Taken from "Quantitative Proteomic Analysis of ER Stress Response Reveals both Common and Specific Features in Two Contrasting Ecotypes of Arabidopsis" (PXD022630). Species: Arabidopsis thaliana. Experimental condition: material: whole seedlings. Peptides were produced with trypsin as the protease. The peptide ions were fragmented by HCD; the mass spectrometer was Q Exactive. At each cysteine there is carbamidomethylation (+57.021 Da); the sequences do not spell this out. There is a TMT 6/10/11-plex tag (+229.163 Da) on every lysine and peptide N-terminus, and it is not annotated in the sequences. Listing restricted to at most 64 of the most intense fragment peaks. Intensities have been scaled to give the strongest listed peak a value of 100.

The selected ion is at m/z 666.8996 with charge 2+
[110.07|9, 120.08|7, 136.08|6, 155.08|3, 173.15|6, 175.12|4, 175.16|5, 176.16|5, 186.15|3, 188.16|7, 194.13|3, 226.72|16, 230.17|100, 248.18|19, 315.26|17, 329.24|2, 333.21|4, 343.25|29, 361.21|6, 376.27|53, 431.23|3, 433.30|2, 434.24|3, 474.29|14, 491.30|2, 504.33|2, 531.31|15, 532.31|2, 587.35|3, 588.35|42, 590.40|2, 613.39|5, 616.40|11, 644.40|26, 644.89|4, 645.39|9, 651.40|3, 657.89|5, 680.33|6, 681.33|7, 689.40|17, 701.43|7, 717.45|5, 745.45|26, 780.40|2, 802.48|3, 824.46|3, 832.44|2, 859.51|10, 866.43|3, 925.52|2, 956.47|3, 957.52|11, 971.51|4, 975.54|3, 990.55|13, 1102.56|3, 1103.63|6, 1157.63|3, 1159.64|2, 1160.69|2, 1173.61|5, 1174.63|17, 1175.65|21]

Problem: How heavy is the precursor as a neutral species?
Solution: 1331.785 Da. Working: subtract the proton mass 1.00728 from the m/z, then multiply by 2.

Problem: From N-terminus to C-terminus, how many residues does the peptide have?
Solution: 8 residues.

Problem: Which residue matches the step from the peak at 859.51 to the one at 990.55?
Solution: The peaks are 131.04 apart, matching methionine (M) with residue mass 131.04.

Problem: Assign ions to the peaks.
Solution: 230.17 [cleaved tag], 315.26 [a1+], 343.25 [b1+], 376.27 [y1+], 474.29 [b2+], 491.30 [y2+], 531.31 [b3+], 588.35 [y3+], 616.40 [a4+], 644.40 [b4+], 645.39 [b4+ M+1], 657.89 [precursor-H2O++], 689.40 [y4+], 717.45 [a5+], 745.45 [b5+], 802.48 [y5+], 859.51 [y6+], 957.52 [b7+], 990.55 [y7+]

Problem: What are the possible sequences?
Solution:
1. LMGLTPDK (99%)

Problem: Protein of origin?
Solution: Proteasome assembly chaperone 2 (At3g18940, A0A5S9XDH9), residues 246 to 253; number of other genes with the same peptide: 2.

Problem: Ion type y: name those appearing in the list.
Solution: y1, y2, y3, y4, y5, y6 and y7.

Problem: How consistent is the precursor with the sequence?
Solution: The computed m/z is 666.9017; the error is therefore -3.2 ppm.

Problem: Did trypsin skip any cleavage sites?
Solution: None were missed.